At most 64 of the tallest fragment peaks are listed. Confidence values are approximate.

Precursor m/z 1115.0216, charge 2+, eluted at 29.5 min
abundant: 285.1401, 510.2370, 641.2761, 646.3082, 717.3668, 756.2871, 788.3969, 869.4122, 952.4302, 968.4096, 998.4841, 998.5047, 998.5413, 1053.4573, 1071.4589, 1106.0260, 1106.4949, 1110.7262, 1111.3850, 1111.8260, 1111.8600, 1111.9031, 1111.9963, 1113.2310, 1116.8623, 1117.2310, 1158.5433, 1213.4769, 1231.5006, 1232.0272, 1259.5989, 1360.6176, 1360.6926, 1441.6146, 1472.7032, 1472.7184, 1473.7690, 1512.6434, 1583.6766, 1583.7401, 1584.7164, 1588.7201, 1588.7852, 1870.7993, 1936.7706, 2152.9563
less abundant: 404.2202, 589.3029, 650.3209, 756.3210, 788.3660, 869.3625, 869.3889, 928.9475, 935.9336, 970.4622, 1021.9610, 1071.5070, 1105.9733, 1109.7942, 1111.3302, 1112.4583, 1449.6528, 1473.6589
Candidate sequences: {"VSGEHMDLTTC(+57.02)PLAAGGQQEK": "99%"}
Calculated mass: 2228.0202 Da
Error: +3.8 ppm
Intensity explained: 39%
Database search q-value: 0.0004
From protein: Cystatin E/M (Cst6, Q9D1B1)
Protein positions: 103-123
Precursor neutral mass: 2228.029 Da
Order taken from the database: V1-S2, G3-E4, P12-L13, G17-Q18, Q19-K21
Assignments:
404.2202,y3
589.3029,y5
646.3082,y6
717.3668,y7
788.3969,y8
998.5413,y10
1158.5433,y11
1259.5989,y12
1473.7690,y14
1588.7852,y15
928.9475,y17++
1021.9610,y19++
510.2370,b5
641.2761,b6
756.2871,b7
869.3889,b8
1071.4589,b10
1231.5006,b11
1583.7401,b15
952.4302,b9-H2O
1053.4573,b10-H2O
1213.4769,b11-H2O
1106.0260,p-H2O++
1106.4949,p-NH3++

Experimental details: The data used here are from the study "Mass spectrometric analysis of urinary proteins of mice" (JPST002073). organism=Mus musculus. Recorded for this sample: material: urine. Protease for the digest: trypsin. The instrument was TripleTOF 5600.